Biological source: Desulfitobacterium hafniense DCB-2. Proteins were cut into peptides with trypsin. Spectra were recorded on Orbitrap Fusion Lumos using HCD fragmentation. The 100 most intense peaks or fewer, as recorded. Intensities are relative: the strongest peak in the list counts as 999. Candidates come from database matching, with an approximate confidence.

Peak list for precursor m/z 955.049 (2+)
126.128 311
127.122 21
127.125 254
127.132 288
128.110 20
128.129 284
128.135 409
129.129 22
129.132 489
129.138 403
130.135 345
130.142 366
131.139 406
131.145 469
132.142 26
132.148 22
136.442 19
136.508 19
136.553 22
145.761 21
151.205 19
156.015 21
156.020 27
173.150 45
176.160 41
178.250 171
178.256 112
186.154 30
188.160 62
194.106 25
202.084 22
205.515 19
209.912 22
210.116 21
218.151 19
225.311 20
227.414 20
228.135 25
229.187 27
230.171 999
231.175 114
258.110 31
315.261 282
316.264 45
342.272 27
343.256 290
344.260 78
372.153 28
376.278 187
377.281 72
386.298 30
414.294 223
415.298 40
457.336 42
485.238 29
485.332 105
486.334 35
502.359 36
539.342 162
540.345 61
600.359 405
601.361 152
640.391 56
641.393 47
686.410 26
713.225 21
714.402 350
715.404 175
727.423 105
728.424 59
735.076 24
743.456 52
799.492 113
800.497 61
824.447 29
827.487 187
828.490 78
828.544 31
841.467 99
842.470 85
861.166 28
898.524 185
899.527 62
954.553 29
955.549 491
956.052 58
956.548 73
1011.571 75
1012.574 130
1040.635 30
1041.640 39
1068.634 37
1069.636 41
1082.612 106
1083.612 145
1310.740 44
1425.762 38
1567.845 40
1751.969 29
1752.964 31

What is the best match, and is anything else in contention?
[TMT6plex]-IAADNIAGLNSTYK[TMT6plex]
Conf.: 99%

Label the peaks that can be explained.
* 126.128 = tag reporter
* 127.122 = tag reporter
* 127.125 = tag reporter
* 127.132 = tag reporter
* 128.129 = tag reporter
* 128.135 = tag reporter
* 129.129 = tag reporter
* 129.132 = tag reporter
* 129.138 = tag reporter
* 130.135 = tag reporter
* 130.142 = tag reporter
* 131.139 = tag reporter
* 131.145 = tag reporter
* 132.142 = tag reporter+i
* 132.148 = tag reporter+i
* 202.084 = int. NS
* 228.135 = int. NI
* 230.171 = cleaved tag
* 231.175 = cleaved tag+i
* 258.110 = int. AAD
* 315.261 = a1
* 316.264 = a1+i
* 343.256 = b1
* 344.260 = b1+i
* 372.153 = int. AADN
* 376.278 = y1
* 377.281 = y1+i
* 386.298 = a2
* 414.294 = b2
* 415.298 = b2+i
* 457.336 = a3
* 485.332 = b3
* 486.334 = b3+i
* 539.342 = y2
* 540.345 = y2+i
* 600.359 = b4
* 601.361 = b4+i
* 640.391 = y3
* 641.393 = y3+i
* 686.410 = a5
* 714.402 = b5
* 715.404 = b5+i
* 727.423 = y4
* 728.424 = y4+i
* 799.492 = a6
* 800.497 = a6+i
* 824.447 = y5-NH3
* 827.487 = b6
* 828.490 = b6+i
* 841.467 = y5
* 842.470 = y5+i
* 898.524 = b7
* 899.527 = b7+i
* 1011.571 = y7
* 1040.635 = a9
* 1041.640 = a9+i
* 1068.634 = b9
* 1069.636 = b9+i
* 1082.612 = y8

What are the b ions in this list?
b1, b2, b3, b4, b5, b6, b7 and b9.

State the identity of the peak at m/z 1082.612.
That peak, m/z 1082.612, is y8: the last 8 residues (AGLNSTYK), charge 1+.

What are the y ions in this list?
y1, y2, y3, y4, y5, y7 and y8.

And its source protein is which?
FAD-dependent pyridine nucleotide-disulphide oxidoreductase (Dhaf_1505, B8FP32), residues 311 to 324.